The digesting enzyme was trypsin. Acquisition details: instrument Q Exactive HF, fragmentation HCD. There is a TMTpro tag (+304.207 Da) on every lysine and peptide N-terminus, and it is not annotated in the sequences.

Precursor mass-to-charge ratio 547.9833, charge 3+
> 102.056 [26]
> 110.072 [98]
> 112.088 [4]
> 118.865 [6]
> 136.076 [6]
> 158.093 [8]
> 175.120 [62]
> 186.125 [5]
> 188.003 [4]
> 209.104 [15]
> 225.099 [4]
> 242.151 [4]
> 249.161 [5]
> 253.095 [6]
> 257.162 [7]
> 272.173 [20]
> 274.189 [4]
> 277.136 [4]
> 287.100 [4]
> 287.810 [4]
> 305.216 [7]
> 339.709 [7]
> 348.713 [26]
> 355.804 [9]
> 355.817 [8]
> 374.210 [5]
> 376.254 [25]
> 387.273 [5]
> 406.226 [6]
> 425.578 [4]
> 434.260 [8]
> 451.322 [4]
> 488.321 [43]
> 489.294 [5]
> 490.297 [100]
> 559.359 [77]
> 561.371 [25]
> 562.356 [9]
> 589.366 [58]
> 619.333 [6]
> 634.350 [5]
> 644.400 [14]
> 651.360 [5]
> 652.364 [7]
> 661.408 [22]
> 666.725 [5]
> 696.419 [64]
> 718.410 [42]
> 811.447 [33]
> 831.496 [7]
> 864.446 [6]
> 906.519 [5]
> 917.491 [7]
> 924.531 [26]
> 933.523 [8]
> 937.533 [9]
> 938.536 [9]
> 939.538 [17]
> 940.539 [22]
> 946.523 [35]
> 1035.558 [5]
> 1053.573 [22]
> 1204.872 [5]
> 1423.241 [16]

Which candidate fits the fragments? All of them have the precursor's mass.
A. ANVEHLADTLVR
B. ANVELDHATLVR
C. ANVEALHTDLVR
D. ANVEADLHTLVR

B, ANVELDHATLVR.

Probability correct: 99%
Explained peaks: 102.056 imm E, 110.072 imm H, 112.088 imm R-NH3, 158.093 y1-NH3, 175.120 y1, 209.104 HA internal, 225.099 DH-CO internal, 253.095 DH internal, 257.162 y2-NH3, 274.189 y2, 305.216 cleaved tag, 339.709 y6-H2O²⁺, 348.713 y6²⁺, 376.254 b1, 387.273 y3, 406.226 y7²⁺, 488.321 y4, 490.297 b2, 559.359 y5, 561.371 a3, 589.366 b3, 619.333 b9-H2O²⁺, 696.419 y6, 718.410 b4, 811.447 y7, 831.496 b5, 906.519 y8-H2O, 924.531 y8, 946.523 b6, 1035.558 y9-H2O, 1053.573 y9